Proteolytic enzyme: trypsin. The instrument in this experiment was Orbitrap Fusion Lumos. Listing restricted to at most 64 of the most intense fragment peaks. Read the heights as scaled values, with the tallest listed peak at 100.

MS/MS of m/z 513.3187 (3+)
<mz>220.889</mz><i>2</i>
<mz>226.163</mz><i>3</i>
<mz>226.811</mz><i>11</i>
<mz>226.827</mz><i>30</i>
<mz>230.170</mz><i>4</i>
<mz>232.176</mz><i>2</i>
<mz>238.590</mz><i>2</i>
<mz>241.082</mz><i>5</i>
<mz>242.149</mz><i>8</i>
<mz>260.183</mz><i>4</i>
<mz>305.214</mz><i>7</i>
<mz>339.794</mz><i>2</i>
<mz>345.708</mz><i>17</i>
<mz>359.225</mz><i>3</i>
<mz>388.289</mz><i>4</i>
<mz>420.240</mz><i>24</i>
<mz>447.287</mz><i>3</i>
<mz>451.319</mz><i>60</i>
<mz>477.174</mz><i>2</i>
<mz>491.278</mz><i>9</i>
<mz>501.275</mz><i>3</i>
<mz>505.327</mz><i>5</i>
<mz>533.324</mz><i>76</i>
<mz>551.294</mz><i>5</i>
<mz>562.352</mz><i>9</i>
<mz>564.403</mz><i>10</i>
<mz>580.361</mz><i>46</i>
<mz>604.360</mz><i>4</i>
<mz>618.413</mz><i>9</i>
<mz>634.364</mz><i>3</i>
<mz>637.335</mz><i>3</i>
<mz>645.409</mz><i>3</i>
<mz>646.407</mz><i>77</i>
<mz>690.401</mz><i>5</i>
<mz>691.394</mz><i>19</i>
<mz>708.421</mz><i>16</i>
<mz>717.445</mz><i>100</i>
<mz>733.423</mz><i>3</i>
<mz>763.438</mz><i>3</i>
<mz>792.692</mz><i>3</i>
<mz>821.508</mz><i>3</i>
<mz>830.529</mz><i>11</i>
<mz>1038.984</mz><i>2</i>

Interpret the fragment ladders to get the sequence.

Precursor (3+) at m/z 513.3187: neutral mass 1536.934 Da.

With water plus a proton (19.018) as the starting point, the y ladder from the C-terminus reads:
y1 451.319: +432.301 = K(+304.21)
y2 580.361: +129.042 = E
y3 708.421: +128.060 = Q
y4 821.508: +113.087 = L/I
How far from the last y ion to MH+? 716.43 = an unresolved gap

b ladder as read from the N-terminus, with a proton (1.007) as the base:
b1 420.240: +419.233 = D with the terminal +304.21
b2 533.324: +113.084 = L/I
b3 646.407: +113.083 = L/I
b4 717.445: +71.038 = A
b5 830.529: +113.084 = L/I
Delta mass, final b ion to full peptide (MH+ minus water): 689.40 = an unresolved gap

Calculated mass 1536.937 Da; matched peptide (+304.21)-DLLALQEK(+304.21). The mass differences alone cannot distinguish L from I.

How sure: confident
Fragment ions: 451.319 y1 +K(+304.21), 226.163 y1^2, 580.361 y2 +E, 708.421 y3 +Q, 821.508 y4 +L, 420.240 b1 +(+304.21)-D, 533.324 b2 +L, 646.407 b3 +L, 717.445 b4 +A, 830.529 b5 +L, 562.352 y2-H2O, 691.394 y3-NH3, 345.708 y3-H2O^2, 505.327 a2, 618.413 a3, 242.149 internal LQ, 305.214 tag ion